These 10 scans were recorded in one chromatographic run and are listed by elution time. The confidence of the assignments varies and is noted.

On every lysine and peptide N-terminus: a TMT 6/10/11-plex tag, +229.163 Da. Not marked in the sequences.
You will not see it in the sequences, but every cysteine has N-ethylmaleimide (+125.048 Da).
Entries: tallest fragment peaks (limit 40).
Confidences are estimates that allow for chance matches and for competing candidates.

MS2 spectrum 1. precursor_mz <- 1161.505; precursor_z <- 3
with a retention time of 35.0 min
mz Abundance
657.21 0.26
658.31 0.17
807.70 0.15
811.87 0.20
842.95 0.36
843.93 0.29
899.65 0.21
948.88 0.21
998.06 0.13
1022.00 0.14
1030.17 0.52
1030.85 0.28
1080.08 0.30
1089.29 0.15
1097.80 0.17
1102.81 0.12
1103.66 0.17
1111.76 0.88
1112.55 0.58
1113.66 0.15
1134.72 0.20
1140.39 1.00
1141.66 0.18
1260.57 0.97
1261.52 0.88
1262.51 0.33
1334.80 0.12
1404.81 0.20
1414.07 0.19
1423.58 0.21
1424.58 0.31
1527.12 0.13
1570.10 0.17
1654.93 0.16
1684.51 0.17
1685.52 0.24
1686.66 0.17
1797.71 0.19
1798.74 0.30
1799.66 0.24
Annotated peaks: 657.21 is y5; 1260.57 is y11; 1423.58 is y12 +Y; 1797.71 is y15 +PNY; 899.65 is y15²⁺; 807.70 is b12²⁺; 1684.51 is b13 +A; 842.95 is b13²⁺; 948.88 is b15²⁺ +PN; 1030.17 is b16²⁺ +Y; 1111.76 is b17²⁺ +Y; 1261.52 is y11 13C
Leading candidate: DGPM(ox)CMHDNQGGAPNYYPNSFSAPEQQR with an M+1 precursor [35%] or DGPMCM(ox)HDN(deam)QGGAPNYYPNSFSAPEQQR [15%] or DGPM(ox)CMHDN(deam)QGGAPNYYPNSFSAPEQQR [10%] or DGPM(ox)CMHDNQGGAPN(deam)YYPNSFSAPEQQR [5%]

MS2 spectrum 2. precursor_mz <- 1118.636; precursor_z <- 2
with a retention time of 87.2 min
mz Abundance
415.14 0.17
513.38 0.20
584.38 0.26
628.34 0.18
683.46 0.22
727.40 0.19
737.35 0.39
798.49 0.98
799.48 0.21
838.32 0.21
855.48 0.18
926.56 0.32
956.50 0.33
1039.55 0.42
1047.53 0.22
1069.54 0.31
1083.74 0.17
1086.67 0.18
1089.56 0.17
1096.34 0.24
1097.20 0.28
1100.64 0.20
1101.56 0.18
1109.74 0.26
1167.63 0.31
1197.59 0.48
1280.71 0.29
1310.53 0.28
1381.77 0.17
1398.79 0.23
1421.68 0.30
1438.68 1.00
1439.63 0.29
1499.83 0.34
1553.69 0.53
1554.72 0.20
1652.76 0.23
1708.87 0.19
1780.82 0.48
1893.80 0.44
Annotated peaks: 415.14 is y3 +EE(-h2o)R; 727.40 is y6 +AQL; 855.48 is y7 +Q; 956.50 is y8 +T; 1069.54 is y9 +L; 1197.59 is y10 +Q; 1310.53 is y11 +I; 1438.68 is y12 +Q; 1553.69 is y13 +D; 1652.76 is y14 +V; 1780.82 is y16 +GA; 1893.80 is y17 +I; 513.38 is b3 +IIG; 584.38 is b4 +A; 683.46 is b5 +V; 798.49 is b6 +D; 926.56 is b7 +Q; 1039.55 is b8 +I; 1167.63 is b9 +Q; 1280.71 is b10 +L; 1381.77 is b11 +T; 1708.87 is b14 +QAQ; 838.32 is y7-NH3; 1421.68 is y12-NH3; 1109.74 is p-H2O²⁺; 799.48 is b6 13C; 1439.63 is y12 13C; 1554.72 is y13 13C
Leading candidate: IIGAVDQIQLTQAQLEE(-h2o)R [45%] or IIGAVDQIQLTQAQLE(-h2o)ER [40%]

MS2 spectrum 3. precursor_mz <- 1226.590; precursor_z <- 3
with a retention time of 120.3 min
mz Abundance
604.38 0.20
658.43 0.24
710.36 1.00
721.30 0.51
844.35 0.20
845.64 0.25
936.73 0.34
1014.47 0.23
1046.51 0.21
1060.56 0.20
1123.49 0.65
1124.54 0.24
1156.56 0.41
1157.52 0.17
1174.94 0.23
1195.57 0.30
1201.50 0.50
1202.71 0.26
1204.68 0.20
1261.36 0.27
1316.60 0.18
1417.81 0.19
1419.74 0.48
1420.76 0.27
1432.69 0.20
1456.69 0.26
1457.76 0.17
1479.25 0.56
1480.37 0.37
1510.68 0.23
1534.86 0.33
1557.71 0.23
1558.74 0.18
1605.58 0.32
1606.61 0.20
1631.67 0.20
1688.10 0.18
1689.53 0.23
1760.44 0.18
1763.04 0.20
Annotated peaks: 658.43 is y5; 844.35 is y6 +W; 1201.50 is y9 +PEM; 1316.60 is y10 +D; 1605.58 is y13 +SDS; 1060.56 is y18²⁺; 1261.36 is y22²⁺; 1014.47 is b8; 1156.56 is b10 +AA; 1456.69 is b13 +GGW; 1557.71 is b14 +T; 936.73 is b17²⁺ +GQE; 1510.68 is b27²⁺; 1631.67 is b29²⁺ +EL; 1688.10 is b30²⁺ +L; 1195.57 is b11-H2O; 1157.52 is b10 13C; 1457.76 is b13 13C; 1558.74 is b14 13C; 1606.61 is y13 13C
Leading candidate: VAQTQAGEAAGGWTGQESLSDSDPEMWELLQR with an M+1 precursor [75%] or VAQTQAGEAAGGWTGQ(deam)ESLSDSDPEMWELLQR [10%]

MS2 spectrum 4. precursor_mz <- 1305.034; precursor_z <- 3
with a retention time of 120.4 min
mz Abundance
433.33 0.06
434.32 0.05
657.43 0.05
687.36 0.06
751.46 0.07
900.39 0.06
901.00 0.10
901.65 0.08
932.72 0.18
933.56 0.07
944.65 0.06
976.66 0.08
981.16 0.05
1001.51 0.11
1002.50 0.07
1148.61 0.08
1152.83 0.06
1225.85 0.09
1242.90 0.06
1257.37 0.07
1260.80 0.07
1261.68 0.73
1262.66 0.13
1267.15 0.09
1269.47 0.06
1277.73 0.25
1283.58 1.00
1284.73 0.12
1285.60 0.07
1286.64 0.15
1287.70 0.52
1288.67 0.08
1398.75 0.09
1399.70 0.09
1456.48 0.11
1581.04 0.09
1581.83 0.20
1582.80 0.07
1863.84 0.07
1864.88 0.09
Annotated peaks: 751.46 is y4; 1581.83 is y8; 1863.84 is y11 +PGQ; 1257.37 is y17²⁺; 1398.75 is y20²⁺ +GIL; 1456.48 is y21²⁺ +N(deam); 657.43 is b4; 1001.51 is b7 +TQD; 1286.64 is b10 +N(deam)GI; 1581.04 is b24²⁺; 932.72 is y11²⁺ or y20³⁺; 1002.50 is b7 13C; 1582.80 is y8 13C; 1864.88 is y11 13C
Leading candidate: SNLLTQDN(deam)GILTFSNLSPGQYYFKPM(ox)MK with an M+1 precursor [80%]

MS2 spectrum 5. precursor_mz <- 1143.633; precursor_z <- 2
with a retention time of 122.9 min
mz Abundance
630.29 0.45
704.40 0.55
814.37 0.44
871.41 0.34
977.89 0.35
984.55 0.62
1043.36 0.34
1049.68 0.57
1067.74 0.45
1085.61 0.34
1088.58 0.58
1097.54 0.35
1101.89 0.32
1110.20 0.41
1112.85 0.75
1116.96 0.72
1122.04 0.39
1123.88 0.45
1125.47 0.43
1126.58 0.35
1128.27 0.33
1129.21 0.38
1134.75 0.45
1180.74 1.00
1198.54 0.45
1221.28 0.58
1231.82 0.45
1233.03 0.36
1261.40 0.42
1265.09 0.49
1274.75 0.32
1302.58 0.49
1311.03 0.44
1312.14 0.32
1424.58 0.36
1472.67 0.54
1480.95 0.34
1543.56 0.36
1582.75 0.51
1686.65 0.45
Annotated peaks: 1088.58 is y9; 1302.58 is y11 +TL; 1472.67 is y13 +GI; 1543.56 is y14 +A; 630.29 is b4; 814.37 is b6 +IA; 871.41 is b7 +G; 984.55 is b8 +I; 1085.61 is b9 +T; 1134.75 is p-H2O²⁺
Leading candidate: ALSEIAGITLPYDTLD(-h2o)QVR [35%]

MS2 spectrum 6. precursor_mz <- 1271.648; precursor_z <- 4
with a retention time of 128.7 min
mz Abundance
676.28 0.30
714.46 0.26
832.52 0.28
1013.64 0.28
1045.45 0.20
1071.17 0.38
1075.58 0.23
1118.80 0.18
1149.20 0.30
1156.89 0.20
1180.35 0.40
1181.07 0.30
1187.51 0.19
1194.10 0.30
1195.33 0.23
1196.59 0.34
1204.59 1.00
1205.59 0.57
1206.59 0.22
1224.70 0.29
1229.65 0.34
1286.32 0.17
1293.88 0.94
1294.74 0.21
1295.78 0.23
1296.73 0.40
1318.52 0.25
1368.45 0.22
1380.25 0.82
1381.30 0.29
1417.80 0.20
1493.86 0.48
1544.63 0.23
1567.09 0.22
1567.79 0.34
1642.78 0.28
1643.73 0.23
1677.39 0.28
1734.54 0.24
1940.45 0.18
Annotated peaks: 1196.59 is y8; 1013.64 is y11²⁺ +KKD; 1071.17 is y12²⁺ +D; 1194.10 is y14²⁺ +MD; 1229.65 is y15²⁺ +A; 1286.32 is y16²⁺ +L; 1380.25 is y18²⁺ +GM; 1493.86 is y20²⁺ +NL; 1567.79 is y21²⁺ +F; 1045.45 is y21³⁺; 1677.39 is y23²⁺ +GY; 1118.80 is y23³⁺; 1734.54 is y24²⁺ +N; 1156.89 is y24³⁺; 1180.35 is y25³⁺ +A; 1940.45 is y28²⁺ +PQD; 1293.88 is y28³⁺; 1417.80 is y31³⁺ +NEE; 832.52 is b5; 1075.58 is b7 +NE; 1204.59 is b8 +E; 1544.63 is b11 +PQD; 1296.73 is b28³⁺; 1368.45 is b30³⁺ +SE; 1187.51 is b8-NH3; 1205.59 is b8 13C
Leading candidate: LLNYVNEEPQDANGYFNLGMLAMDDKKDSEAESWMK with an M+1 precursor [70%] or LLNYVNEEPQDAN(deam)GYFNLGMLAMDDKKDSEAESWMK [15%]

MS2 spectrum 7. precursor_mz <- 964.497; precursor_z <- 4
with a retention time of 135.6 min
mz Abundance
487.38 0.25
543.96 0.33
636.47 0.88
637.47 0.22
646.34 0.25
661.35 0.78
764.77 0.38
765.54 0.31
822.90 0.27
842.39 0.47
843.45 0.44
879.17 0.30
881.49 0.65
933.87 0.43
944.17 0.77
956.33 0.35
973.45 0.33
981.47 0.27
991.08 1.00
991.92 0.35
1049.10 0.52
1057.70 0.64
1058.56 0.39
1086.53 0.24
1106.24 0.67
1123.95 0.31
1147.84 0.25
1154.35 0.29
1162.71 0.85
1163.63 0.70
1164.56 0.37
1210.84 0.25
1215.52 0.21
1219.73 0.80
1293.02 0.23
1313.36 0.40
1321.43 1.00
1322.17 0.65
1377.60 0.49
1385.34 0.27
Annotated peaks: 1057.70 is y8; 822.90 is y11²⁺ +DKD; 661.35 is y14³⁺ +SHL; 1162.71 is y17²⁺ +NNN; 1293.02 is y19²⁺ +FL; 1321.43 is y20²⁺ +G; 1385.34 is y21²⁺ +Q; 842.39 is b6; 973.45 is b7 +M; 1086.53 is b8 +L; 981.47 is b16²⁺; 1106.24 is b18²⁺ +HL; 487.38 is b3 or b7²⁺; 1058.56 is y8 13C
Leading candidate: AVSPEEMLQGFLNNNSHLDKDCGELILQ(deam)R [65%]

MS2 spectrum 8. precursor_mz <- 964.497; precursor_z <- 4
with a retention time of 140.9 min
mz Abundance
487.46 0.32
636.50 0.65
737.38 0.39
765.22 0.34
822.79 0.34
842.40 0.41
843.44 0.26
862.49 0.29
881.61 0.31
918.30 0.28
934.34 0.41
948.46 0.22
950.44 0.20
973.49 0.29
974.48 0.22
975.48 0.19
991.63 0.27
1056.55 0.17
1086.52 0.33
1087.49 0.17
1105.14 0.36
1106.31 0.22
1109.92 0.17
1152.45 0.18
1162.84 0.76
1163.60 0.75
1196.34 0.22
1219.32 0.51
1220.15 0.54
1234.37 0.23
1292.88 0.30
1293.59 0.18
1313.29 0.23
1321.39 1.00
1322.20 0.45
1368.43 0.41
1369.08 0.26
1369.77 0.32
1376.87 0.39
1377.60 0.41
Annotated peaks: 1056.55 is y8; 1105.14 is y16²⁺; 737.38 is y16³⁺; 1162.84 is y17²⁺ +N(deam); 1219.32 is y18²⁺ +L; 1292.88 is y19²⁺ +F; 862.49 is y19³⁺; 1321.39 is y20²⁺ +G; 842.40 is b6; 973.49 is b7 +M; 1086.52 is b8 +L; 1109.92 is b25³⁺; 487.46 is b3 or b7²⁺; 843.44 is b6 13C; 974.48 is b7 13C; 1087.49 is b8 13C
Leading candidate: AVSPEEMLQGFLN(deam)NNSHLDKDCGELILQR [50%] or AVSPEEMLQGFLNNNSHLDKDCGELILQ(deam)R [15%] or AVSPEEMLQGFLNNN(deam)SHLDKDCGELILQR [10%] or AVSPEEMLQGFLNN(deam)NSHLDKDCGELILQR [10%]

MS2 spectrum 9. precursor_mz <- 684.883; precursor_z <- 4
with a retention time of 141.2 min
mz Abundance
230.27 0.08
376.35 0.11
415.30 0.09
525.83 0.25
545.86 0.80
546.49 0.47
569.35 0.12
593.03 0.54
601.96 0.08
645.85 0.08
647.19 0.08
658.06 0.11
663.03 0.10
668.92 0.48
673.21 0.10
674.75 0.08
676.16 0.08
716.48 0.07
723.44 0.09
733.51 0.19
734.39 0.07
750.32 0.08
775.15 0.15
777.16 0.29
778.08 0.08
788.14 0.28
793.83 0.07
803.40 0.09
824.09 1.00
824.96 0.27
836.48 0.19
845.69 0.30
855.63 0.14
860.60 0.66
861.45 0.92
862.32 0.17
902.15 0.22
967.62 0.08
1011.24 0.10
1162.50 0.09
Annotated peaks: -
Leading candidate: not identified

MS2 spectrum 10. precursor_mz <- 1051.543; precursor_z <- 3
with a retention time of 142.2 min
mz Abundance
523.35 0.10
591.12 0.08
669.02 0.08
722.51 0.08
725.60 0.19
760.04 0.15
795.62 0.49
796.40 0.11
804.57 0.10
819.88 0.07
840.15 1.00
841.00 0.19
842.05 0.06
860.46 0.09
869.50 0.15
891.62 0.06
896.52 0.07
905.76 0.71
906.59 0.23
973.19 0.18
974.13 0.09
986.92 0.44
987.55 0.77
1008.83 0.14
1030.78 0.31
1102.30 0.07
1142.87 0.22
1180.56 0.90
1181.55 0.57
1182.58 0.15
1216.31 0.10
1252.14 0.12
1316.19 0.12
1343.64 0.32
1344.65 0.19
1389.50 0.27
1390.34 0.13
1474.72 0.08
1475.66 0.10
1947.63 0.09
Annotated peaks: 523.35 is y2 +FK; 722.51 is y4 +AQ; 869.50 is y5 +F; 1180.56 is y8 +PDV; 591.12 is y8²⁺; 1343.64 is y9 +Y; 1474.72 is y10 +M; 896.52 is b6; 669.02 is b10²⁺; 725.60 is b11²⁺ +L; 804.57 is b13²⁺ +SA; 840.15 is b14²⁺ +A; 905.76 is b15²⁺ +M; 986.92 is b16²⁺ +Y; 1142.87 is b19²⁺ +PDV; 1216.31 is b20²⁺ +F; 1389.50 is b23²⁺ +AQF; 760.04 is b12-H2O²⁺; 795.62 is b13-H2O²⁺ or b5; 1181.55 is y8 13C; 1344.65 is y9 13C
Leading candidate: HGE(me)EVTPEDVLSAAMYPDVFAQFK [40%] or HGEE(me)VTPEDVLSAAMYPDVFAQFK [40%] or HGEEVTPE(me)DVLSAAMYPDVFAQFK [5%]

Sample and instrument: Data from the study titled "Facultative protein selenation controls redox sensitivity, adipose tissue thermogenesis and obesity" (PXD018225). Organism: Mus musculus. Enzyme used for proteolysis: trypsin. Acquired on LTQ Orbitrap Velos with CID. Low-resolution MS/MS; allow 0.5 m/z on fragment masses.